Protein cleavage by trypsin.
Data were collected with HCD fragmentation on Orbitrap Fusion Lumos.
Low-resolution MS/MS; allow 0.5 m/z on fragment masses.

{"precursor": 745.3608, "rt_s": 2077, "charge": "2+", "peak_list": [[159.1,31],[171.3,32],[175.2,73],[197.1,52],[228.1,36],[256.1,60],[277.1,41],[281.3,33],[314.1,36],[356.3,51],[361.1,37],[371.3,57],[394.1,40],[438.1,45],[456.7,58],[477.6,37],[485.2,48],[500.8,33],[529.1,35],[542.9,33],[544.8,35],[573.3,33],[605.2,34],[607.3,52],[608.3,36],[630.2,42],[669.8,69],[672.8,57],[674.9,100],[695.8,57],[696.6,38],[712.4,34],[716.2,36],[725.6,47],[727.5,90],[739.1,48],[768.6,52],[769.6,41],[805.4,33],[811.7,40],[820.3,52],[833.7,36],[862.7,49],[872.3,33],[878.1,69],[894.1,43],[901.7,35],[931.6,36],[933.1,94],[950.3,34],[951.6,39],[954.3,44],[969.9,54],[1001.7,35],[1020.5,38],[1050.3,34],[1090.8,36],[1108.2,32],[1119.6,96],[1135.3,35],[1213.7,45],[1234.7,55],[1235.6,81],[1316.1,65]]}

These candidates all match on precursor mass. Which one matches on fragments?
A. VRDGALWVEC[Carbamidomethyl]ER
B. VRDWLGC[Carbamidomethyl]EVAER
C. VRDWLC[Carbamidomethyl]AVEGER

C

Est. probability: 99%
Matched peaks: 1119.6 y9 | 175.2 y1 | 256.1 b2 | 371.3 b3 | 1234.7 y10 | 820.3 y7 | 361.1 y3 | 228.1 a2 | 159.1 Imm-W